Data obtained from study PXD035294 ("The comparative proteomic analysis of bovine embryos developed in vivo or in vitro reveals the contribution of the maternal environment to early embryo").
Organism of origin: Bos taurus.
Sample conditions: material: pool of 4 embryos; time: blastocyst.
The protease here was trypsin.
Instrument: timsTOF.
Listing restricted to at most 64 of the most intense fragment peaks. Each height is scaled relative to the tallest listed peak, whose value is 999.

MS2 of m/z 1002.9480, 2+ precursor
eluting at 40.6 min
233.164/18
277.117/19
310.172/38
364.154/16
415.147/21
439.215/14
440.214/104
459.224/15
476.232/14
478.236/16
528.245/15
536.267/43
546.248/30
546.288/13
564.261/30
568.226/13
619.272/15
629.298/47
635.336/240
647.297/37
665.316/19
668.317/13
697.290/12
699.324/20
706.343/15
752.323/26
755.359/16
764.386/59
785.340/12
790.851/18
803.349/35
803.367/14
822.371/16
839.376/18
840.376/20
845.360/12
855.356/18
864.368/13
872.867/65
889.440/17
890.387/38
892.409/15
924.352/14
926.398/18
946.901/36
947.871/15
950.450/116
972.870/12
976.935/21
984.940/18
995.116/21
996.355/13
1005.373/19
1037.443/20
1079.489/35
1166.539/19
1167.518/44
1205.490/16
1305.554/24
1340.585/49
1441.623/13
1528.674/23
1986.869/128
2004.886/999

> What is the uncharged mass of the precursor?
Neutral mass = 2 × (m/z − 1.00728) = 2003.881 Da.

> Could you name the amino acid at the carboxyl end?
K (lysine).

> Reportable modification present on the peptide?
No modifications to list.

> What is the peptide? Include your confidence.
IFESSTSSSEGEEPVEYK
P(correct): 99%

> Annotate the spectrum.
310.17 y2 +YK | 439.22 y3 +E | 635.34 y5 +PV | 764.39 y6 +E | 950.45 y8 +GE | 1079.49 y9 +E | 1166.54 y10 +S | 1340.59 y12 +SS | 1441.62 y13 +T | 1528.67 y14 +S | 872.87 y16++ +ES | 564.26 b5 | 665.32 b6 +T | 839.38 b8 +SS | 926.40 b9 +S | 864.37 y16-NH3++ | 459.22 b4-H2O | 546.25 b5-H2O | 647.30 b6-H2O | 1037.44 b10-H2O | 233.16 a2 | 536.27 a5 | 2004.89 p

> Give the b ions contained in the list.
b5, b6, b8 and b9.

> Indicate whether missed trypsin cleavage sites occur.
Zero.

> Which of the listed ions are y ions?
y2, y3, y5, y6, y8, y9, y10, y12, y13, y14 and y16.